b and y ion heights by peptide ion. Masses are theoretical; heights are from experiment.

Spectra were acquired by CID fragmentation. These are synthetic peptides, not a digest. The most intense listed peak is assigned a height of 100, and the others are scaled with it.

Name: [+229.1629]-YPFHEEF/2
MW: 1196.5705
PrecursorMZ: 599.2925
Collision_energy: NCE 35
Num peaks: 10
387.7104 25 b4²⁺
393.2336 5 b1
424.1714 1 y3
452.2318 55 b5²⁺
516.7531 100 b6²⁺
561.2303 4 y4
637.3547 20 b3
774.4136 17 b4
805.3515 3 y6
903.4562 5 b5

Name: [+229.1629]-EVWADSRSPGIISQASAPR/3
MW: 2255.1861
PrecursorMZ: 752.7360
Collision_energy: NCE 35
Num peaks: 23
359.2128 4 b1
430.2408 2 y4
458.2812 4 b2
537.2825 3 b7²⁺
548.8091 1 y11²⁺
580.7985 2 b8²⁺
644.3605 3 b3
713.8917 100 y14²⁺
714.3777 82 b11²⁺
716.3686 5 y7
770.9197 2 b12²⁺
829.4526 6 y8
830.4246 64 b5
878.4650 2 b14²⁺
899.9634 5 y17²⁺
913.9836 1 b15²⁺
949.4976 6 y18²⁺
957.4996 3 b16²⁺
993.0181 3 b17²⁺
999.5582 1 y10
1041.5446 2 b18²⁺
1096.6110 6 y11
1183.6429 4 y12

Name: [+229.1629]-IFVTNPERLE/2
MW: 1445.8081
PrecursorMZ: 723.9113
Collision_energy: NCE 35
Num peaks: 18
261.1445 1 y2
343.2543 30 b1
417.2456 19 y3
479.2536 2 y8²⁺
490.3227 29 b2
546.2882 2 y4
589.3911 27 b3
593.8427 100 b8²⁺
643.3409 24 y5
650.3848 18 b9²⁺
690.4388 16 b4
757.3839 10 y6
804.4817 53 b5
858.4316 33 y7
901.5345 1 b6
957.5000 26 y8
1030.5770 21 b7
1104.5684 72 y9

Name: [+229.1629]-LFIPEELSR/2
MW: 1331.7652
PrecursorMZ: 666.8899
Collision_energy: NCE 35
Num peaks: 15
262.1510 2 y2
343.2543 35 b1
375.2350 27 y3
490.3227 69 b2
504.2776 48 y4
603.4067 100 b3
633.3203 3 y5
700.4595 2 b4
730.3730 81 y6
829.5021 38 b5
843.4570 29 y7
958.5447 41 b6
990.5255 74 y8
1071.6288 12 b7
1158.6608 10 b8

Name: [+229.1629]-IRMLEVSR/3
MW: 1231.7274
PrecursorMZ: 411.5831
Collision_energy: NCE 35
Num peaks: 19
131.5791 7 y2²⁺
175.1190 30 y1
245.6346 9 y4²⁺
250.1813 55 b2²⁺
262.1510 20 y2
302.1767 16 y5²⁺
315.7016 16 b3²⁺
343.2543 25 b1
361.2194 89 y3
372.2436 14 b4²⁺
436.7649 89 b5²⁺
445.7475 9 y7²⁺
486.2991 36 b6²⁺
490.2620 100 y4
499.3554 2 b2
529.8151 80 b7²⁺
603.3461 34 y5
734.3865 20 y6
872.5225 5 b5

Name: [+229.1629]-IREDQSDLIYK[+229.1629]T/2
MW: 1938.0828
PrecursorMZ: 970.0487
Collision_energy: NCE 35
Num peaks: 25
343.2543 3 b1
477.3234 12 y2
499.3554 5 b2
537.2749 3 b7²⁺
593.8169 3 b8²⁺
628.3979 6 b3
640.3867 24 y3
650.3589 3 b9²⁺
731.8906 2 b10²⁺
743.4249 84 b4
753.4708 9 y4
798.9252 2 y11²⁺
866.5549 80 y5
871.4835 5 b5
910.5195 61 b11²⁺
958.5155 1 b6
981.5818 3 y6
1068.6139 4 y7
1073.5425 100 b7
1186.6266 10 b8
1196.6724 41 y8
1299.7106 17 b9
1311.6993 6 y9
1440.7419 4 y10
1462.7739 12 b10

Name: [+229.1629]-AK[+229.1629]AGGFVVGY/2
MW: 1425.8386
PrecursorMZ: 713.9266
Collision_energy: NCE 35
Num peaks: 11
422.2763 3 b5²⁺
495.8105 38 b6²⁺
545.3447 100 b7²⁺
594.8789 94 b8²⁺
623.3896 39 b9²⁺
658.4652 2 b2
729.5023 1 b3
843.5453 1 b5
990.6136 5 b6
1089.6821 7 b7
1126.6458 2 y9